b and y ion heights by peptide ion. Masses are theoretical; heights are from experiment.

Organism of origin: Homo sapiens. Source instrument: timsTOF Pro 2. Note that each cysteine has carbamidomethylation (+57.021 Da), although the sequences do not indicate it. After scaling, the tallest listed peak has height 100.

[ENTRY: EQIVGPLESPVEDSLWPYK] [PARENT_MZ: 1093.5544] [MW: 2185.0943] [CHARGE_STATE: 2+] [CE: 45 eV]
      m/z       int       Ion
  371.193        83        b3
  407.229       100        y3
  470.261        72        b4
  527.282        45        b5
  593.308        33        y4
  624.335        49        b6
  866.462        43        b8
  908.451        14        y7
 1233.615        33       y10
 1320.647        39       y11
 1593.801        34       b15
 1659.826        45       y14

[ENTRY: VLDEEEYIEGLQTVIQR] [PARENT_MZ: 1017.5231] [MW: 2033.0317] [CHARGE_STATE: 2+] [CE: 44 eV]
      m/z       int       Ion
  416.262        60        y3
  515.330       100        y4
  586.272        74        b5
  616.378        67        y5
  744.436        43        y6
  857.520        74        y7
  878.378        53        b7
  914.542        43        y8
  991.462        44        b8
 1043.584        68        y9
 1120.505        46        b9

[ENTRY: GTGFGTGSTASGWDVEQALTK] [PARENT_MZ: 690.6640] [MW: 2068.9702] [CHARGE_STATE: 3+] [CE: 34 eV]
      m/z       int       Ion
  248.160       100        y2
  361.245        59        y3
  432.282        57        y4
  452.243        72      y8^2
  545.282        51      y9^2
  560.340        58        y5
  573.793        54     y10^2
  617.309        35     y11^2
  689.383        36        y6
  766.337        35        b9
  788.451        40        y7
  837.374        42       b10
  854.413        78     y17^2
  903.478        43        y8
  924.406        26       b11
  981.427        41       b12
 1089.557        74        y9
 1146.579        36       y10
 1167.506        35       b13
 1233.611        40       y11
 1282.533        38       b14
 1304.648        29       y12

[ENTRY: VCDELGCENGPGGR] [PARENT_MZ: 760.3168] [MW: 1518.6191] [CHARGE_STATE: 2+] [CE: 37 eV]
      m/z       int       Ion
  260.106        64        b2
  375.133        30        b3
  386.215        11        y4
  443.236       100        y5
  504.176        96        b4
  557.279        36        y6
  617.260        51        b5
  674.281        44        b6
  686.322        33        y7
  834.312        24        b7
  846.352         4        y8
  903.374        98        y9
 1016.458        82       y10
 1077.398        47        b9
 1134.419        27       b10
 1145.500        32       y11
 1260.527        43       y12
 1420.558        25       y13

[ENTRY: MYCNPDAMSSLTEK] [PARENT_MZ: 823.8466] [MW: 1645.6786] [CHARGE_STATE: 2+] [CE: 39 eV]
      m/z       int       Ion
  276.155        41        y2
  295.111         8        b2
  377.203        31        y3
  455.142        34        b3
  490.287        26        y4
  569.185       100        b4
  577.319        15        y5
  664.351        25        y6
  666.237        27        b5
  795.392        40        y7
  852.302        11        b7
  866.429        16        y8
  981.456        27        y9
 1078.509        27       y10
 1192.551        43       y11
 1352.582        10       y12
 1371.538         8       b12

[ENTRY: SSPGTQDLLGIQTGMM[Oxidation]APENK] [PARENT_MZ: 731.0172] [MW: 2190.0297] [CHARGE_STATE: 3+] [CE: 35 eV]
      m/z       int       Ion
  390.198        65        y3
  487.251        47        y4
  497.720        43      y9^2
  558.252        56        b6
  558.288        29        y5
  561.750        12     y10^2
  646.802       100     y12^2
  673.279        22        b7
  703.344        67     y13^2
  705.324        53        y6
  786.363        46        b8
  836.364        41        y7
  893.386        65        y8
  899.447        10        b9
  956.468        49       b10
  994.433        80        y9
 1069.552        46       b11
 1122.492        45       y10
 1197.611        25       b12
 1298.659        20       b13